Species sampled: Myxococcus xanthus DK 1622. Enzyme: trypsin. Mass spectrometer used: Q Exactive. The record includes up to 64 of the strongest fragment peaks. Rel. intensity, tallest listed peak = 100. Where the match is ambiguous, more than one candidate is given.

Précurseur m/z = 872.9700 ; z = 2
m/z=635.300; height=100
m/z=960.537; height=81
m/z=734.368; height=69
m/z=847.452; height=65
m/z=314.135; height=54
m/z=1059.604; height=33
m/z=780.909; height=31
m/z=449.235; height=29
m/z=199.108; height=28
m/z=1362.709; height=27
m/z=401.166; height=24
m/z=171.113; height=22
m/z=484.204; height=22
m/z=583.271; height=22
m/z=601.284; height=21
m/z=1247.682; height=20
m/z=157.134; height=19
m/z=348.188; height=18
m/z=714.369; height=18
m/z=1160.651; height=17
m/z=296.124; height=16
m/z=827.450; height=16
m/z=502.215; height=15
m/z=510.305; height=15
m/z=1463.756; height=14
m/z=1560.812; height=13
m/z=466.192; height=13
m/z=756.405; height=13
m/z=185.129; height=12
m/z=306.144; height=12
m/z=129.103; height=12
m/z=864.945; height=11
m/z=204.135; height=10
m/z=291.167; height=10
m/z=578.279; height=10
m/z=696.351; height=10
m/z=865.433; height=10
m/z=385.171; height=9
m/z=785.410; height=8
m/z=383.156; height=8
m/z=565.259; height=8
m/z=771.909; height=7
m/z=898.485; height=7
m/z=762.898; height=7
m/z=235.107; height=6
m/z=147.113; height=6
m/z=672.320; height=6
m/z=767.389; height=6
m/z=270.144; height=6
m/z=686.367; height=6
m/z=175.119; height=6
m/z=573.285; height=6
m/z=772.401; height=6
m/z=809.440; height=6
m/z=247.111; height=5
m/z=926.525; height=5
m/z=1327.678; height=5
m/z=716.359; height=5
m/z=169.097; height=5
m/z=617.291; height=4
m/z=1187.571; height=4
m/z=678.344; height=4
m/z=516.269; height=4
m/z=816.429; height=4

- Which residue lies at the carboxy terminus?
  K, that is, lysine.

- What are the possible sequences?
  IAPTDSTVLLVGETGSGK (confidence 99%)

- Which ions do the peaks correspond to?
  635.300	y7
960.537	y10
734.368	y8
847.452	y9
314.135	internal PTD
1059.604	y11
780.909	y16++
449.235	y5
199.108	internal PT
1362.709	y14
401.166	internal PTDS
171.113	internal PT-CO
601.284	internal PTDSTV
1247.682	y13
157.134	a2
348.188	y4
1160.651	y12
296.124	internal PTD-H2O
502.215	internal PTDST
1463.756	y15
1560.812	y16
185.129	b2
129.103	y1-H2O
204.135	y2
291.167	y3
578.279	y6
385.171	internal APTD
785.410	b8
771.909	y16-H2O++
898.485	b9
147.113	y1
767.389	b8-H2O
270.144	internal APT
772.401	y16-NH3++
716.359	y8-H2O
169.097	internal AP
617.291	y7-H2O
816.429	y17++

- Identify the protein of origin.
  Sigma-54 dependent transcriptional regulator, Fis family (MXAN_1345, Q1DCM1), residues 156 to 173.